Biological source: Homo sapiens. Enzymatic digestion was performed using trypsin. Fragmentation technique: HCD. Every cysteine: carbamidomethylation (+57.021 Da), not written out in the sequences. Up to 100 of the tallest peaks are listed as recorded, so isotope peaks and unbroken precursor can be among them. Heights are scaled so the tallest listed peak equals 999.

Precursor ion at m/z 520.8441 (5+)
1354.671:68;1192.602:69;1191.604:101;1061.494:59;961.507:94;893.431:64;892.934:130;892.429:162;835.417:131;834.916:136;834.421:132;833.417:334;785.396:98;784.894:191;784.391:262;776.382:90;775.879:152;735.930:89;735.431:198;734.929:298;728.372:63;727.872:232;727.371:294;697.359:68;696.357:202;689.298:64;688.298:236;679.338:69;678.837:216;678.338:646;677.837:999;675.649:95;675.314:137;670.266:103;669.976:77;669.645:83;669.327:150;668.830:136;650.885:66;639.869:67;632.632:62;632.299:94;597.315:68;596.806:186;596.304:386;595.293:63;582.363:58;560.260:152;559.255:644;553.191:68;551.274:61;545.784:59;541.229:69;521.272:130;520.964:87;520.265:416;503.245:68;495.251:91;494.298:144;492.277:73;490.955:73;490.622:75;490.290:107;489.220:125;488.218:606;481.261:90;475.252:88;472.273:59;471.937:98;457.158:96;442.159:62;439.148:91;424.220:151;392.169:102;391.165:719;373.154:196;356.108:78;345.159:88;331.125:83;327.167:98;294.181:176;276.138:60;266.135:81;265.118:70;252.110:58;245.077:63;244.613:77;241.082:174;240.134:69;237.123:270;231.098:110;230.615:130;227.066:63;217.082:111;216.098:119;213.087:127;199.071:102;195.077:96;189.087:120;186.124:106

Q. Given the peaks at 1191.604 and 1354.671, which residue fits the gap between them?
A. The gap is 163.067, which matches tyrosine (Y), residue mass 163.063.

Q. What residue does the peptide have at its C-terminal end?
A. It is lysine (K).

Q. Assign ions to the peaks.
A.
294.181: y2+ +FK
494.298: y4+ +SL
696.357: y6+ +SD
833.417: y7+ +H
961.507: y8+ +K
481.261: y8++
545.784: y9++ +E
1191.604: y10+ +T
596.304: y10++
1354.671: y11+ +Y
677.837: y11++
727.371: y12++ +V
784.391: y13++ +N
892.429: y15++ +DT
595.293: y15+++
276.138: b2+ +KM[+15.9949]
391.165: b3+ +D
488.218: b4+ +P
244.613: b4++
559.255: b5+ +A
688.298: b6+ +E
668.830: y11-H2O++
669.327: y11-NH3++
775.879: y13-NH3++
327.167: b3-CH4SO+
373.154: b3-H2O+
424.220: b4-CH4SO+
189.087: int. DT-CO
199.071: int. DT-H2O
213.087: int. DP
216.098: int. TN
217.082: int. DT
227.066: int. ED-H2O
231.098: int. TE
237.123: int. YT-CO
245.077: int. ED
265.118: int. YT
331.125: int. DTN
392.169: b3+ isotope
489.220: b4+ isotope
560.260: b5+ isotope
596.806: y10++ isotope
678.338: y11++ isotope
678.837: y11++ 2nd isotope
679.338: y11++ 3rd isotope
689.298: b6+ isotope
697.359: y6+ isotope
727.872: y12++ isotope
728.372: y12++ 2nd isotope
776.382: y13-NH3++ isotope
784.894: y13++ isotope
785.396: y13++ 2nd isotope
834.421: y7+ isotope
892.934: y15++ isotope
893.431: y15++ 2nd isotope
1192.602: y10+ isotope

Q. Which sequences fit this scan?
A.
- KM[+15.9949]DPAEEDTNVYTEKHSDSLFK (0.99)

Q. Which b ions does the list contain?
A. b2, b3, b4, b5 and b6.